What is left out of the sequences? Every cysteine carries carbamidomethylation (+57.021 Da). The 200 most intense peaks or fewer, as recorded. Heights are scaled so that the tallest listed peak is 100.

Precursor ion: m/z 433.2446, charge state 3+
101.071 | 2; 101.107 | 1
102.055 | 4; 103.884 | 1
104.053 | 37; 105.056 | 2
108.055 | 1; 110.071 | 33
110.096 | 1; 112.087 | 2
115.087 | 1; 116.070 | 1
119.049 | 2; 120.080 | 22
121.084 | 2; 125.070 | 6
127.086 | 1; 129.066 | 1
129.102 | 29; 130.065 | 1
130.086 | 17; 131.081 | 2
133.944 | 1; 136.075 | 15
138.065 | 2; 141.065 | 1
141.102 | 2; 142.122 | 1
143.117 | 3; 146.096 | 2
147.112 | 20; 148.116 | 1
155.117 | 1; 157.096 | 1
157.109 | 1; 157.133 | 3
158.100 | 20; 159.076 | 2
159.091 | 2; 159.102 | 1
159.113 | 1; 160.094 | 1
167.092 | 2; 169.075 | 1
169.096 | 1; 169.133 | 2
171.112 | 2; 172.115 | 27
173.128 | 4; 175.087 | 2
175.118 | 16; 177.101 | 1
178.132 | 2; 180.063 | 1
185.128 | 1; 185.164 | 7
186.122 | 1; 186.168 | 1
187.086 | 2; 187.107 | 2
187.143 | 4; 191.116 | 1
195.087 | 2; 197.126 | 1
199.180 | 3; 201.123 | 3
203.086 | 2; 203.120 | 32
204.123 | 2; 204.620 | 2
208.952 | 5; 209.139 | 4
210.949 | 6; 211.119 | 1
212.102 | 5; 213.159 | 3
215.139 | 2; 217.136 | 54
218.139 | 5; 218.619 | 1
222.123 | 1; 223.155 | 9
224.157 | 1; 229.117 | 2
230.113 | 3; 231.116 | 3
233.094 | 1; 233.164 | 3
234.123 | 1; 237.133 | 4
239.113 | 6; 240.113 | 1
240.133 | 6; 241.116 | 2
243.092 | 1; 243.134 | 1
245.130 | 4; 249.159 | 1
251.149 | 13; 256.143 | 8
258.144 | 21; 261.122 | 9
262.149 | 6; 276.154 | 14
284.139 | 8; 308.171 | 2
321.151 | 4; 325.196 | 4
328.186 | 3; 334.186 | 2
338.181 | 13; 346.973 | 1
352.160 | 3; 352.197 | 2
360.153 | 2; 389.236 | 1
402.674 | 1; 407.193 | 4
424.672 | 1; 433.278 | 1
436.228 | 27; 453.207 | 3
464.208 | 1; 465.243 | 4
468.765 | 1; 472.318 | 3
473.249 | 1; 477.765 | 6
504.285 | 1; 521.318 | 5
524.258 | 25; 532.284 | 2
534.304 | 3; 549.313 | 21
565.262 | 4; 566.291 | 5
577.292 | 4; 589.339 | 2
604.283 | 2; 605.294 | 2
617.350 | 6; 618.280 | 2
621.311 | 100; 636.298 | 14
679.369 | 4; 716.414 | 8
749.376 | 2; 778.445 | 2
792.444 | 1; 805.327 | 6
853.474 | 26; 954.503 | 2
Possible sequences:
* MVLTHVDLIEK	near certain, 99%
Modifications: none; Formula: C58H100N14O17S; Intensity explained: 32%; Cleavages seen: 8 of 10; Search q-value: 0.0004; Measured neutral mass: 1296.712 Da
Marked peaks: imm K (101.11), imm E (102.06), imm M (104.05), imm M isotope (105.06), imm H (110.07), y(1)-H2O (129.10), y(2)-NH3++ (130.07), y(1)-NH3 (130.09), y(1) (147.11), y(1) isotope (148.12), a(2) (203.12), a(2) isotope (204.12), b(2) (231.12), y(2)-H2O (258.14), y(2) (276.15), internal-VDL (328.19), internal-LTH-H2O (334.19), internal-THV (338.18), internal-HVD (352.16), internal-LTH (352.20), y(3) (389.24), internal-THVD (453.21), internal-HVDL (465.24), y(8)-H2O++ (468.77), y(8)++ (477.77), y(9)++ (534.30), y(5) (617.35), y(6) (716.41), y(7) (853.47)

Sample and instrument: The origin of the sample is Saccharomycopsis capsularis. Recorded for this sample: strain: NRRL Y-17639; genotype: tRNA-Leu(CAG) deletion; material: cells; treatment: sporulation condition; medium: YM agar; time: 24 days at 25 °C. Digestion protease: trypsin. Recorded on Q Exactive. These are deconvoluted peaks, so an ion of higher charge, the precursor included, can appear at its 1+ m/z.